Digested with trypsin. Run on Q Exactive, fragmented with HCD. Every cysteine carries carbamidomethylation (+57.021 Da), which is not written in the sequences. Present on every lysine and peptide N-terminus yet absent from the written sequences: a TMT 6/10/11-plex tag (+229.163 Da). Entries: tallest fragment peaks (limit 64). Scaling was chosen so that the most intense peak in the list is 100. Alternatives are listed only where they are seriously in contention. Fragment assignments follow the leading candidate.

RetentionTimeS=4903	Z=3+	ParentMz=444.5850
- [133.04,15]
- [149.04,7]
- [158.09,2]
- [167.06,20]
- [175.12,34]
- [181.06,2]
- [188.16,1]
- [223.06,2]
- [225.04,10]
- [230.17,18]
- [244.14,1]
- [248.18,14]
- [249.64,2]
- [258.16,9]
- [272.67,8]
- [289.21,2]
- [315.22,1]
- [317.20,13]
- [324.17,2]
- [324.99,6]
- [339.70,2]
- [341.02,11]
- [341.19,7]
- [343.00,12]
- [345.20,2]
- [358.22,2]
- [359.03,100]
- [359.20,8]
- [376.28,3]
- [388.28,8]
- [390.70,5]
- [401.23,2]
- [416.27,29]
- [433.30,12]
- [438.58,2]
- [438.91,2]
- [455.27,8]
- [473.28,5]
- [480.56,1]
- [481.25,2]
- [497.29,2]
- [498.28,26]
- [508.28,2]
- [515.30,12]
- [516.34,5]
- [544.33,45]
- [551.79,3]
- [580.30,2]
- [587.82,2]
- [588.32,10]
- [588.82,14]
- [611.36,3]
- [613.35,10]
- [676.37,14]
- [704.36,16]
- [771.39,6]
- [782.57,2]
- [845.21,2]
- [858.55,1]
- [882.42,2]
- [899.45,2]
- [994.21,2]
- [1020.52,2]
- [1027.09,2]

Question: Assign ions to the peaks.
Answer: 175.12 y1 | 515.30 y4 | 258.16 y4^2 | 508.28 y8^2 | 317.20 b1 | 416.27 b2 | 544.33 b3 | 704.36 b4 | 158.09 y1-17 | 401.23 y3-17 | 497.29 y4-18 | 498.28 y4-17 | 249.64 y4-17^2 | 611.36 y5-17 | 771.39 y6-17 | 899.45 y7-17 | 289.21 a1 | 388.28 a2 | 516.34 a3 | 676.37 a4 | 438.58 p-18^3 | 438.91 p-17^3 | 341.19 internal PSR | 133.04 immonium C(cam) | 230.17 intact tag

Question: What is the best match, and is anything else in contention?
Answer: SVQCLPSRR (99%)

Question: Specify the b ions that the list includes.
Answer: b1, b2, b3 and b4.

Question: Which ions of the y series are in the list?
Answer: y1, y4 and y8.

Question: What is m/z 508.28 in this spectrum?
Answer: The peak at m/z 508.28 is y8^2: the last 8 residues (VQCLPSRR), charge 2+.

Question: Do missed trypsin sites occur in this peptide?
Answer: 1 left uncut: after R8.